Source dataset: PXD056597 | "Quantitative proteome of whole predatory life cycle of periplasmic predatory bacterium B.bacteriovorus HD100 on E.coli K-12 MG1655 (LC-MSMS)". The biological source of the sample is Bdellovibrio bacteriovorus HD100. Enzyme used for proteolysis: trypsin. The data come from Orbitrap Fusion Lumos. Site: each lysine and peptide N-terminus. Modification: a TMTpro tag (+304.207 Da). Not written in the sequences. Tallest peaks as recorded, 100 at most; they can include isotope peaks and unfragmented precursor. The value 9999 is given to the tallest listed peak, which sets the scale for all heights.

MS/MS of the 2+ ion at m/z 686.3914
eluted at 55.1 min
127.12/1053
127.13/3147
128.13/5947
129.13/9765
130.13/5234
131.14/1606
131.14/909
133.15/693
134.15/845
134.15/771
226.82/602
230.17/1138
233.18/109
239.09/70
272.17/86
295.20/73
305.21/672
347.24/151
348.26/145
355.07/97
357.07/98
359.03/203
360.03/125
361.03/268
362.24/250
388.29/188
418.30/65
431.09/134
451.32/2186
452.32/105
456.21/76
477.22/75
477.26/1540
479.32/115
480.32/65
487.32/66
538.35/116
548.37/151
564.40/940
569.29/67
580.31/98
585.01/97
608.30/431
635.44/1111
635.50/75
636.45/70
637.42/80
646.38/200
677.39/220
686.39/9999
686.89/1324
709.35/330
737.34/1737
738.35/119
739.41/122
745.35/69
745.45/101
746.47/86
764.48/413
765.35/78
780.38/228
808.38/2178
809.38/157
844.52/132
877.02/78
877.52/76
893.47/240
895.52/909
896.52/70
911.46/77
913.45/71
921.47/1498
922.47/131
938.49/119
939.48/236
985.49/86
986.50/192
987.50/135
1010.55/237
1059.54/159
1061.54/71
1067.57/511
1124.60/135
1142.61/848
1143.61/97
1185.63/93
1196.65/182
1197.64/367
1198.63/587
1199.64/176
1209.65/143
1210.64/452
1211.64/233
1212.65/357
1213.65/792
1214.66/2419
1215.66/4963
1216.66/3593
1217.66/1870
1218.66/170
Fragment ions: [(127.12, "reporter ion"), (127.13, "reporter ion"), (128.13, "reporter ion"), (129.13, "reporter ion"), (130.13, "reporter ion"), (131.14, "reporter ion"), (131.14, "reporter ion"), (133.15, "reporter ion"), (134.15, "reporter ion"), (134.15, "reporter ion"), (305.21, "cleaved tag"), (362.24, "b_1"), (451.32, "y_1"), (452.32, "y_1 isotope"), (477.26, "b_2"), (564.40, "y_2"), (580.31, "a_3"), (608.30, "b_3"), (635.44, "y_3"), (636.45, "y_3 isotope"), (677.39, "parent-H2O 2+"), (686.39, "parent 2+"), (686.89, "parent 2+ isotope"), (709.35, "a_4"), (737.34, "b_4"), (738.35, "b_4 isotope"), (746.47, "y_4-H2O"), (764.48, "y_4"), (780.38, "a_5"), (808.38, "b_5"), (809.38, "b_5 isotope"), (893.47, "a_6"), (895.52, "y_5"), (896.52, "y_5 isotope"), (921.47, "b_6"), (922.47, "b_6 isotope"), (1010.55, "y_6")]
Best candidate: GDMEALK - firm, 99%
Formula: C47[13C]14H104N10[15N]4O18S; Calculated mass: 1370.7725 Da; Precursor mass error: -3.1 ppm; Share of listed intensity explained: 70%; Protein match: Flagellar assembly factor FliW (fliW, Q6MQD1); Location: 77-83; Organism: Bdellovibrio bacteriovorus; Precursor neutral mass: 1370.768 Da; Order not shown by the fragments: none